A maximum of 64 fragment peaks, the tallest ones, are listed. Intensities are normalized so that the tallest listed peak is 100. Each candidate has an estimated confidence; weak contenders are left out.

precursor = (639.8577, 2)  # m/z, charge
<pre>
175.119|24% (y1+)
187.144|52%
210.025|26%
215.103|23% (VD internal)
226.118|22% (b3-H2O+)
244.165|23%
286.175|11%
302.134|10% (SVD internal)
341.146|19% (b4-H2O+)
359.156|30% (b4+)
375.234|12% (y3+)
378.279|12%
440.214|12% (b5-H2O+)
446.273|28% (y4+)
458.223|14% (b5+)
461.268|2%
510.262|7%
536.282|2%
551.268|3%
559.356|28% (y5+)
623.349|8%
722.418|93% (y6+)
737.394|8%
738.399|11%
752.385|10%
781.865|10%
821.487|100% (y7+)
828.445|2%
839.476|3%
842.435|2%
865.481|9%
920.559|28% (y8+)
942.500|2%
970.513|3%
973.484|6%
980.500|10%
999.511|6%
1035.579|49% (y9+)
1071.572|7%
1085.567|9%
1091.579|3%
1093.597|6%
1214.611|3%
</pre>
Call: GSVDVVYLALSR
Chance of being right: 99%
Alternative assignments: none in contention
Modifications: none | Elemental formula: C57H95N15O18 | Monoisotopic mass: 1277.6980 Da | Backbone bonds with an ion: 8 of 11 | Observed mass: 1277.701 Da | Stretches of unproven order: G1-V3, L10-S11

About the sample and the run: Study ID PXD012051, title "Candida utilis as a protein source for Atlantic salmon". Organism(s): Salmo salar. Conditions of this sample: material: blood plasma. enzyme=trypsin. Tandem mass spectra were obtained on Q Exactive.